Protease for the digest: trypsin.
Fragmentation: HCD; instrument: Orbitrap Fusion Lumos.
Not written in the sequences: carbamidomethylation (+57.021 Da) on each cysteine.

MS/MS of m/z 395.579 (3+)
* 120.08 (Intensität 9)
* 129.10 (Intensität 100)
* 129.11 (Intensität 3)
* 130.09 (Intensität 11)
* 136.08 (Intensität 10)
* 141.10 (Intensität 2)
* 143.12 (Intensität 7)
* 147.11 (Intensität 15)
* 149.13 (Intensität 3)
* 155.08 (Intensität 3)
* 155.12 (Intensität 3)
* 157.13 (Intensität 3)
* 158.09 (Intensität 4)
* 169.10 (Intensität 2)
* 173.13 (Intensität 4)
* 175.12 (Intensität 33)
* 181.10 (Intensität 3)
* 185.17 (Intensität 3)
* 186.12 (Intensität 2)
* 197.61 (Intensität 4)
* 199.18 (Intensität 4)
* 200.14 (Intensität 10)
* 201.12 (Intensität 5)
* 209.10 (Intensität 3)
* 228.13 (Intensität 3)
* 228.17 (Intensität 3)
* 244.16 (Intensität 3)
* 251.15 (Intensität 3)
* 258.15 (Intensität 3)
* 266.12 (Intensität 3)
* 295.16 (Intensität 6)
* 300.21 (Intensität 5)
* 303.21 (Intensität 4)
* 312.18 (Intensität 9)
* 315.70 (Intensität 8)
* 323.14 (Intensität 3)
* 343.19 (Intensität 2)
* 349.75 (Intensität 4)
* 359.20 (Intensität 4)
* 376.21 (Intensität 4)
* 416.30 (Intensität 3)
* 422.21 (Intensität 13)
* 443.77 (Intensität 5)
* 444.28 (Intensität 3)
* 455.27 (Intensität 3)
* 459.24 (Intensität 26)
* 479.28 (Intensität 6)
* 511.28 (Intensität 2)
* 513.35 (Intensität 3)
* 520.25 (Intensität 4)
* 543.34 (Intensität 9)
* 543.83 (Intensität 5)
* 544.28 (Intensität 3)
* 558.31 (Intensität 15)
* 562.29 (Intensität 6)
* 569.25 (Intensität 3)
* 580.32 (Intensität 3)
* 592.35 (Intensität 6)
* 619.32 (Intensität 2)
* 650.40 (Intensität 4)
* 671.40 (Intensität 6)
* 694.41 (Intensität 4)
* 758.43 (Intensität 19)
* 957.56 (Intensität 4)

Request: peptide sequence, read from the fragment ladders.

For the precursor at m/z 395.579 in charge state 3+, the neutral mass is 1183.715 Da.

y series, read from the C-terminus, starting from water plus a proton (19.018):
y1 175.12: +156.10 = R
y2 312.18: +137.06 = H
y3 459.24: +147.06 = F
y4 558.31: +99.07 = V
y5 671.40: +113.09 = L/I
y6 758.43: +87.03 = S
y8 957.56: +199.13 = maybe A + K; order not shown
Step from the final y ion to the whole peptide (MH+): 227.16 = maybe K + V; order not shown

What the steps support is {227.16}{199.13}SLVFHR; they leave the rest open. I and L are not distinguished.

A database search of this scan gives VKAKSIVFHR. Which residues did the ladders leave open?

The gap of 227.16 is VK, calculated 227.163.
The gap of 199.13 is AK, calculated 199.132.
Total: 1183.719 Da calculated, 1183.715 Da from the precursor.

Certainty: very strong, 99%
Ion assignments: 120.08 = imm(F), 129.11 = imm(R), 141.10 = b3-H2O^2+, 158.09 = y1-NH3, 175.12 = y1, 228.17 = b2, 312.18 = y2, 443.77 = y7^2+, 459.24 = y3, 479.28 = y8^2+, 543.34 = y9^2+, 558.31 = y4, 671.40 = y5, 758.43 = y6, 957.56 = y8